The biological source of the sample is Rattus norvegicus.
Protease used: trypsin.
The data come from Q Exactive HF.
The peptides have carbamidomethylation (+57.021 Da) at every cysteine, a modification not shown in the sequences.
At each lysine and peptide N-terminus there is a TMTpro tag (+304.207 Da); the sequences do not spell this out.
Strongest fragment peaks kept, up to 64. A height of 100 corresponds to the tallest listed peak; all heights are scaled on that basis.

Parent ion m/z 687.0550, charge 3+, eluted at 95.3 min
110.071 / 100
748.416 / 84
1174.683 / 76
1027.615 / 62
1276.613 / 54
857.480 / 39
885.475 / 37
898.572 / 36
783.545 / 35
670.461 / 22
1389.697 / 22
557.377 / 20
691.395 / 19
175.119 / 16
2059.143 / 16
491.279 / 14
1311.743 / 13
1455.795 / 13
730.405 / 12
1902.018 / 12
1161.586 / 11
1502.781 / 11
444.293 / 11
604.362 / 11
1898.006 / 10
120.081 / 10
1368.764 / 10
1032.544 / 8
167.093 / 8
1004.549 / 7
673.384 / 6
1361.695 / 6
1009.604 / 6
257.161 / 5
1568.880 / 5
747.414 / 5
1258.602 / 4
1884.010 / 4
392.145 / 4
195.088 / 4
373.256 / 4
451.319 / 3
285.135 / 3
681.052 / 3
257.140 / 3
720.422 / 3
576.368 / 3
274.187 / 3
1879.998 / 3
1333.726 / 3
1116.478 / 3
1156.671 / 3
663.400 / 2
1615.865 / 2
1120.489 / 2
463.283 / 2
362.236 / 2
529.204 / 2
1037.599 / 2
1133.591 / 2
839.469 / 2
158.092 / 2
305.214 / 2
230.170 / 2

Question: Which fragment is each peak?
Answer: y(1) +R 175.119; y(2) +V 274.187; y(3) +V 373.256; y(4) +A 444.293; y(5) +L 557.377; y(6) +L 670.461; y(7) +L 783.545; y(8) +D 898.572; y(9) +E 1027.615; y(10) +F 1174.683; y(11) +H 1311.743; y(12) +G 1368.764; y(13) +S 1455.795; y(14) +L 1568.880; b(1) +G 362.236; b(2) +E 491.279; b(3) +L 604.362; b(4) +S 691.395; b(5) +G 748.416; b(6) +H 885.475; b(7) +F 1032.544; b(8) +E 1161.586; b(9) +D 1276.613; b(10) +L 1389.697; b(11) +L 1502.781; b(12) +L 1615.865; y(1)-NH3 158.092; y(2)-NH3 257.161; y(9)-H2O 1009.604; y(10)-H2O 1156.671; b(4)-H2O 673.384; b(5)-H2O 730.405; b(9)-H2O 1258.602; a(2) 463.283; a(3) 576.368; a(4) 663.400; a(5) 720.422; a(6) 857.480; a(7) 1004.549; a(8) 1133.591; a(10) 1361.695; p-H2O+++ 681.052; p 2059.143; internal GH-CO 167.093; internal GH 195.088; internal HF-CO 257.140; internal HF 285.135; internal FED 392.145; internal HFED 529.204; immonium H 110.071; immonium F 120.081; whole tag 305.214

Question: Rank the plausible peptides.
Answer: GELSGHFEDLLLAVVR - firm, 99%

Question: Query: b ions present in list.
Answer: b1, b2, b3, b4, b5, b6, b7, b8, b9, b10, b11 and b12.

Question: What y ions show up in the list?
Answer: y1, y2, y3, y4, y5, y6, y7, y8, y9, y10, y11, y12, y13 and y14.

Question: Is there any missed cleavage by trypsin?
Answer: No, none.